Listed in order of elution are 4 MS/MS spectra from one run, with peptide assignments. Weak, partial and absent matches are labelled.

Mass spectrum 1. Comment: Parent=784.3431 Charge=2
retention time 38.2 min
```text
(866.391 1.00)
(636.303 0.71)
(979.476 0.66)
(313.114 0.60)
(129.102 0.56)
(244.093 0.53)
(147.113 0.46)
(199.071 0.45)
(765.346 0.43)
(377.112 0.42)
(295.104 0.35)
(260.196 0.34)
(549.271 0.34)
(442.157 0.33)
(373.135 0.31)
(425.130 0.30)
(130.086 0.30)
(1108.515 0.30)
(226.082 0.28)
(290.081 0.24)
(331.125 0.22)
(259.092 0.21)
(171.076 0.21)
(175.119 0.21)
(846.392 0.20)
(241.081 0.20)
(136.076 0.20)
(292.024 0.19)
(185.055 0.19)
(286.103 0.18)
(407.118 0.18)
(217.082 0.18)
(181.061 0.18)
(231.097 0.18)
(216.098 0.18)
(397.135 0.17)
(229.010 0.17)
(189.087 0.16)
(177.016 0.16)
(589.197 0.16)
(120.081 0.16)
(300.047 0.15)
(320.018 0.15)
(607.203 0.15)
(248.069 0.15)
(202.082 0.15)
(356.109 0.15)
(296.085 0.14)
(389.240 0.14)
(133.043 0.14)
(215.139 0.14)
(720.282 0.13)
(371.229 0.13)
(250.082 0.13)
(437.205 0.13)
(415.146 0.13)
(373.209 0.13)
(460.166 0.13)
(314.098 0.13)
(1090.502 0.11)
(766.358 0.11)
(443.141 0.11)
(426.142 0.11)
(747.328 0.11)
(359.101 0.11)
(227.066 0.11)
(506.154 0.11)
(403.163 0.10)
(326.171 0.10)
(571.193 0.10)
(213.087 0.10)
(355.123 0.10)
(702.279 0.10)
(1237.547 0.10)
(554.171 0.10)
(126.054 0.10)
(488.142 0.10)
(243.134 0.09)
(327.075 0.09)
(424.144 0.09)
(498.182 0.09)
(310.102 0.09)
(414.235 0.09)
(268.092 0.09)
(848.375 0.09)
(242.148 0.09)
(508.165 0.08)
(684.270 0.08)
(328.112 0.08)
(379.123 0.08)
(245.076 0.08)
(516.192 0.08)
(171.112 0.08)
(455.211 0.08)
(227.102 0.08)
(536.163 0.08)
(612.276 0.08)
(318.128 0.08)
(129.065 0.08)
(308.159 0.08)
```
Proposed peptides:
* ESNEELTESC[+57.0215]EIK	99%
Chemical formula: C62H102N16O29S | Monoisotopic mass: 1566.6719 Da | Backbone bonds with an ion: 11 of 12 | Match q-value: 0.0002
Interpreted peaks: y7 866.39; y5 636.30; y8 979.48; b3-18 313.11; y1-18 129.10; y1 147.11; b2-18 199.07; y6 765.35; internal-ESC[+57.0215] 377.11; y2 260.20; y4 549.27; b4-18 442.16; internal-NEE 373.14; y1-17 130.09; y9 1108.52; b3 331.13; b2 217.08; a2 189.09; y3 389.24; imm C(cam) 133.04; y3-18 371.23; b4 460.17; b3-17 314.10; y9-18 1090.50; b4-17 443.14; y6-18 747.33; internal-ESC[+57.0215]-18 359.10; internal-ESC[+57.0215]E 506.15; internal-C[+57.0215]EI 403.16; b5-18 571.19; internal-NEE-18 355.12; y7-18 848.38; internal-TES 318.13

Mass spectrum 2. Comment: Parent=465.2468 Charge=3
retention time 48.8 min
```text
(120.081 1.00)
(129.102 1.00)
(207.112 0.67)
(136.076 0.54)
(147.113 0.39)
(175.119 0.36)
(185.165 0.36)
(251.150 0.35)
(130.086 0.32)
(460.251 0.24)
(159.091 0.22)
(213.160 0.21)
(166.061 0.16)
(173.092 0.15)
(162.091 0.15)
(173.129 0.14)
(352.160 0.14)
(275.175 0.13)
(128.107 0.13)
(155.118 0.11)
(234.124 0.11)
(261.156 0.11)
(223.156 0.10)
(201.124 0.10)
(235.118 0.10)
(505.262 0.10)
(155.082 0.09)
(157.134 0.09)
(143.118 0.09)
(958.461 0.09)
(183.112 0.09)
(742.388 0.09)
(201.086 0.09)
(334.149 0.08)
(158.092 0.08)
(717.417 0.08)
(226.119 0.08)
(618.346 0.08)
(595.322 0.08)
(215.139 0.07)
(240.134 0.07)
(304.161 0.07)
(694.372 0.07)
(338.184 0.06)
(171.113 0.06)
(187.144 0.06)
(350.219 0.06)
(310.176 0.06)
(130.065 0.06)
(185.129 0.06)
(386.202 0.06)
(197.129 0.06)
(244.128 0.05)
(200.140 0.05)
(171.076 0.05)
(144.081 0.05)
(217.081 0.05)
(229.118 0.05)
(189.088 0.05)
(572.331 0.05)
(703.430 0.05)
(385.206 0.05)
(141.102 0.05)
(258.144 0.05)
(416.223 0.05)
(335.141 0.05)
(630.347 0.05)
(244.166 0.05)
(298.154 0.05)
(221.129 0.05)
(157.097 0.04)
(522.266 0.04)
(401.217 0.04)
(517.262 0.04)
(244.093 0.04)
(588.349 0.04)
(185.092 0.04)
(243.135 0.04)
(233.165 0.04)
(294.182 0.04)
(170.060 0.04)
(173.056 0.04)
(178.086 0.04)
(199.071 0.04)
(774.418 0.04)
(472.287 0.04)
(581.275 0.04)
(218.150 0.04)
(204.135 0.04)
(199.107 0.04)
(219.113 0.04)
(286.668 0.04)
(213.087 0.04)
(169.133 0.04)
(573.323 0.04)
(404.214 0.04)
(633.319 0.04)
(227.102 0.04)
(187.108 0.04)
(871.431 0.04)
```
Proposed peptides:
* KKSLDDEVNAFK	25%
Interpreted peaks: imm F 120.08; b2^2 129.10; y1 147.11; y1-17 130.09; y3^2 183.11; y4^2 240.13; b5 572.33; y2 294.18; b5^2 286.67; y11^2 633.32

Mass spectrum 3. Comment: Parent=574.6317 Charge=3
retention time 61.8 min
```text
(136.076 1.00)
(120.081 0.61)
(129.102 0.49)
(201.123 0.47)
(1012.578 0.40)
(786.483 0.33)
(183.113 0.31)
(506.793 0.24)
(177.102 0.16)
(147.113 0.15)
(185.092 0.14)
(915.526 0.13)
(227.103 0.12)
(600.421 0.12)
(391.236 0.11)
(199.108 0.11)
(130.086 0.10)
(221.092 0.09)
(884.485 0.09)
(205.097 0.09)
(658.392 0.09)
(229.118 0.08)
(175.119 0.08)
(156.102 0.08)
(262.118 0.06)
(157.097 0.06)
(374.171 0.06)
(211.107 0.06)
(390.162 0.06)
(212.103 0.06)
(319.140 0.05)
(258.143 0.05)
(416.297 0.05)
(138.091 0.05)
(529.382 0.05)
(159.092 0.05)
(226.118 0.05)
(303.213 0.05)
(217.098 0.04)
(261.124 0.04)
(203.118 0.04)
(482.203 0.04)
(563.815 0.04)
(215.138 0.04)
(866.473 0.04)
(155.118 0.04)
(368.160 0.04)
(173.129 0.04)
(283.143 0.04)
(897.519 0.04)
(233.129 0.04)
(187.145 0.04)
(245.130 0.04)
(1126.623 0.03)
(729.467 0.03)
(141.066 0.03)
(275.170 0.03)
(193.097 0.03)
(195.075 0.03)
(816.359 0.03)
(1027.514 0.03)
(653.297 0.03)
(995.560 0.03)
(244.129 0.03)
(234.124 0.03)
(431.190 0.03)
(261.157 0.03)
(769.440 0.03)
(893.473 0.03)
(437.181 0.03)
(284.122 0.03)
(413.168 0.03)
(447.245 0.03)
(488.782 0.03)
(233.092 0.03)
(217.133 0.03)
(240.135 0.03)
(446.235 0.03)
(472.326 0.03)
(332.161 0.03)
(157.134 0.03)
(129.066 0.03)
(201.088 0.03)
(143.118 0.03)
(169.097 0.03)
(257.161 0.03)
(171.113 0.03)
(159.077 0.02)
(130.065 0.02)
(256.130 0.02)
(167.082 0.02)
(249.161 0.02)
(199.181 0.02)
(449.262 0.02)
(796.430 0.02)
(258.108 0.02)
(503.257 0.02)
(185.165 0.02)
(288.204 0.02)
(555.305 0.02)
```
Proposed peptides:
* EVYGFNPEGEALLRK	99%
Chemical formula: C78H120N20O24 | Monoisotopic mass: 1720.8784 Da | Backbone bonds with an ion: 11 of 14 | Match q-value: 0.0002
Interpreted peaks: imm Y 136.08; imm F 120.08; y1-18 129.10; a2 201.12; y9 1012.58; y7 786.48; y9^2 506.79; internal-GF-28 177.10; y1 147.11; y8 915.53; internal-PE 227.10; y5 600.42; internal-PE-28 199.11; y1-17 130.09; internal-YG 221.09; internal-GF 205.10; b2 229.12; internal-FN 262.12; b3-18 374.17; b2-18 211.11; internal-NP 212.10; internal-GFN 319.14; y3 416.30; y4 529.38; y2 303.21; internal-YGFN 482.20; y10^2 563.82; internal-YGF 368.16; y8-18 897.52; y10 1126.62; y6 729.47; internal-YG-28 193.10; y9-17 995.56; internal-FN-28 234.12; b4-18 431.19; internal-PEG 284.12; internal-PEGE 413.17; internal-EA 201.09; y8-18^2 449.26; internal-GEA 258.11; y10-17^2 555.31

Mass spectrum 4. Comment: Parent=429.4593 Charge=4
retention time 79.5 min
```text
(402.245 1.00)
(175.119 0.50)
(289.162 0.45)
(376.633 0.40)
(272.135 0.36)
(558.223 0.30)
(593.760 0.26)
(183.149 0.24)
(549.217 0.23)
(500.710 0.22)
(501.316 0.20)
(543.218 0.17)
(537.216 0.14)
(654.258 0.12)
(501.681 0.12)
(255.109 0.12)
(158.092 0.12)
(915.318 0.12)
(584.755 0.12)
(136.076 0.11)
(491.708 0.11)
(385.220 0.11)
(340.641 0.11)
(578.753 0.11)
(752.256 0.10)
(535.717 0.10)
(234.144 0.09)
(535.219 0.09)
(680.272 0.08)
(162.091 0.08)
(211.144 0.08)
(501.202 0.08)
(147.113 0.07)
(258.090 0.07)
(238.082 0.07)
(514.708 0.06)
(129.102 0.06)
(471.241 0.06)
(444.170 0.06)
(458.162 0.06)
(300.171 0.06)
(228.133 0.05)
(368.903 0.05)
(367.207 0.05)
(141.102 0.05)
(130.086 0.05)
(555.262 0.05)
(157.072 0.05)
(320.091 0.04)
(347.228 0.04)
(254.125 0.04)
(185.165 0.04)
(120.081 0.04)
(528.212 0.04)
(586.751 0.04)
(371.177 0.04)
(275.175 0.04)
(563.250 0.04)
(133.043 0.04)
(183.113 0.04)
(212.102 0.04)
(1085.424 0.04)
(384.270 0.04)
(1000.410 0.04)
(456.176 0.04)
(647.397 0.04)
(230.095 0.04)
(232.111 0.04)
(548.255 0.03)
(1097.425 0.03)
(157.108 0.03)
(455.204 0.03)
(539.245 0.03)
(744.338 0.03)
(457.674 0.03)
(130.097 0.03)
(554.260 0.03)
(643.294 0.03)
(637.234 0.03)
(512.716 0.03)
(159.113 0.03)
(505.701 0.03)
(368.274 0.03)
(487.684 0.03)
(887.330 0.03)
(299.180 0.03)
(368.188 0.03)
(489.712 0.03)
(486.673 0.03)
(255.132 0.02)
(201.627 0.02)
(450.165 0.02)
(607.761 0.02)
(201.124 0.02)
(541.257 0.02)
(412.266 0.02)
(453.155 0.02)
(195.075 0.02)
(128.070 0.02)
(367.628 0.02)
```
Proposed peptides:
* LNYKSEEEYPDLSK	90%
Chemical formula: C76H115N17O28 | Monoisotopic mass: 1713.8097 Da | Backbone bonds with an ion: 7 of 13 | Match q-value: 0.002
Interpreted peaks: imm Y 136.08; b9^2 578.75; y2 234.14; y1 147.11; y1-18 129.10; b2 228.13; y1-17 130.09; y9^2 555.26; y3 347.23; y12^2 744.34; b6^2 368.19

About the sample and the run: Peptides were produced with trypsin as the protease. Instrument | Q Exactive.